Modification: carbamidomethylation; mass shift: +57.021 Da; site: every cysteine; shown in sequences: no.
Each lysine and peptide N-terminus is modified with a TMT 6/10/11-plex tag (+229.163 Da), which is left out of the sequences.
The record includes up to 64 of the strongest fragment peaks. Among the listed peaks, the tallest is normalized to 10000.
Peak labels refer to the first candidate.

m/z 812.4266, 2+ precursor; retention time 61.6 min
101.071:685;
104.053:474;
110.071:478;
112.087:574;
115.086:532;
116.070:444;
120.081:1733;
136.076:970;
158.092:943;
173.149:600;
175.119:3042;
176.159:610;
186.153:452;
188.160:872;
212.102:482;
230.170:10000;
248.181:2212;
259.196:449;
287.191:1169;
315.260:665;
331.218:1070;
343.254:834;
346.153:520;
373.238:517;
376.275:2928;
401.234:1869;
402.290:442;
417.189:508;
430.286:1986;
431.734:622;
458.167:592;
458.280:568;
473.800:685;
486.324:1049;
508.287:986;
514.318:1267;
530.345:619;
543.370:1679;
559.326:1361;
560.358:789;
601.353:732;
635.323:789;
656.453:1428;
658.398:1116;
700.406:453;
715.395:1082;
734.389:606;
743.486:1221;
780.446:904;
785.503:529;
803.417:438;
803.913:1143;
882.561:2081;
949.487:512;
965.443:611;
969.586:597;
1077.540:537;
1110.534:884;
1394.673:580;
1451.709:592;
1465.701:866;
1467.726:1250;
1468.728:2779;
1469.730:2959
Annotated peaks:
230.170,intact tag
175.119,y1
401.234,b2
120.081,imm F
514.318,b3
287.191,b1
803.913,precursor-NH3 2+
715.395,b5
486.324,a3
158.092,y1-NH3
1110.534,y10
601.353,b4
101.071,imm Q
112.087,imm R-NH3
346.153,y3-NH3
373.238,a2
949.487,b7
417.189,y4-NH3
104.053,imm M
259.196,a1
803.417,precursor-H2O 2+
Suggested sequence: GNISNFSQLAGMR
Confidence in the match: 99%
Modifications: only the fixed ones | Elemental formula: C66[13C]4H115N20[15N]O21S | Calculated monoisotopic mass: 1622.8402 Da | Matched intensity: 41% | Bonds covered: 7 of 12

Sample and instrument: Cleavage enzyme: trypsin. Spectra were recorded on Q Exactive using HCD fragmentation.